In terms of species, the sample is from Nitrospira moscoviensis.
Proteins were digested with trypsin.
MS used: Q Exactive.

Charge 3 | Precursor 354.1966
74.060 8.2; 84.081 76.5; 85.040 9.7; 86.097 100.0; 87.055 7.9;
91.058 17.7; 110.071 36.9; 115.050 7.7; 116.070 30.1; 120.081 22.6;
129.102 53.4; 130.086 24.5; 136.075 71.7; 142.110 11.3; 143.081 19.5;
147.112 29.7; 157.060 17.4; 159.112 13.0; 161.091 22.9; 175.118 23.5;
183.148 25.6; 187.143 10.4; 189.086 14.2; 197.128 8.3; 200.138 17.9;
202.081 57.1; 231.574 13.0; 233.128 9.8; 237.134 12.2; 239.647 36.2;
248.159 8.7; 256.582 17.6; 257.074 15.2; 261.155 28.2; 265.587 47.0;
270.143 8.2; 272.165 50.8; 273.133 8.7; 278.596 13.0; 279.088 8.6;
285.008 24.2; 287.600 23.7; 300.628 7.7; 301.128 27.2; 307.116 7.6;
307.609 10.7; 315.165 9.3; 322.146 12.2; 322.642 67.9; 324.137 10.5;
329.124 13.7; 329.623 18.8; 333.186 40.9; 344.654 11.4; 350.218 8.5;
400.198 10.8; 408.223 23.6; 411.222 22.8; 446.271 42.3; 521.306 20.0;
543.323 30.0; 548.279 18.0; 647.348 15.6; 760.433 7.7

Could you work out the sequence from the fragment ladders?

Neutral precursor mass: 1059.568 Da, from m/z 354.1966 at charge 3+.

y ladder, read from the C-terminal end, beginning with water plus a proton (19.018):
y1 147.112: +128.094 = K
y2 248.159: +101.047 = T
y3 411.222: +163.063 = Y
y4 548.279: +137.057 = H
y5 647.348: +99.069 = V
y6 760.433: +113.085 = L/I
MH+ exceeds the last y ion by 300.14, corresponding to a gap (residues unknown)

Result: <gap 300.14>LVHYTK, incomplete where a mass is shown. Each L may be isoleucine.

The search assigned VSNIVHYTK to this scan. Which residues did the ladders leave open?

The gap of 300.14 is VSN, calculated 300.143.
The peptide's calculated mass is 1059.571 Da.

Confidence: very high, 99%
Labelled peaks:
m/z 86.097: immonium L/I
m/z 84.081: immonium K-NH3
m/z 136.075: immonium Y
m/z 129.102: y1-H2O
m/z 110.071: immonium H
m/z 116.070: y2-NH3^2
m/z 147.112: y1
m/z 130.086: y1-NH3
m/z 411.222: y3
m/z 548.279: y4
m/z 647.348: y5
m/z 159.112: a2
m/z 400.198: int VHY
m/z 315.165: int SNI
m/z 248.159: y2
m/z 350.218: int IVH
m/z 74.060: y1^2
m/z 87.055: immonium N
m/z 760.433: y6